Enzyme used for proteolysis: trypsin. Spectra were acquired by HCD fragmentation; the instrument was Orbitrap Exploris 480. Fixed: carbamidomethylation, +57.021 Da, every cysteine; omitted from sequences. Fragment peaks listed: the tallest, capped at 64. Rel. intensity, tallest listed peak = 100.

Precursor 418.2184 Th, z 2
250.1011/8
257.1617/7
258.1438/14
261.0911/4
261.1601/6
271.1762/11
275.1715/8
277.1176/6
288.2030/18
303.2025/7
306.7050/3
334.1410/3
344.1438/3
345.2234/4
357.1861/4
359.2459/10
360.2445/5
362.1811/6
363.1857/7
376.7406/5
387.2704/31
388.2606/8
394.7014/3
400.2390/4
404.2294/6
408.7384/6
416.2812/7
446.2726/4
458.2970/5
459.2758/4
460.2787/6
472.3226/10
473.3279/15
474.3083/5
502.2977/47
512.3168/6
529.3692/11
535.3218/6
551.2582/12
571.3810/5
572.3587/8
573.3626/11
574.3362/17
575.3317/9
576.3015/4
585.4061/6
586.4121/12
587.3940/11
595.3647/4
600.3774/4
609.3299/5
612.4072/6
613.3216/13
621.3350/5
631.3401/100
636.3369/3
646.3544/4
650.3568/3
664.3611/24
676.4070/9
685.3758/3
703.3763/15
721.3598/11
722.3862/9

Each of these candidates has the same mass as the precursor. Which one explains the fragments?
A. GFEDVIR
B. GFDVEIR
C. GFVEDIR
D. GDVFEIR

A, GFEDVIR. The matched b and y ions number 5 for A, 2 for B, 2 for C and 1 for D.

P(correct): 0.95
Annotation: 271.1762 (y2-NH3) | 288.2030 (y2) | 334.1410 (b3) | 344.1438 (int EDV) | 387.2704 (y3) | 502.2977 (y4) | 631.3401 (y5)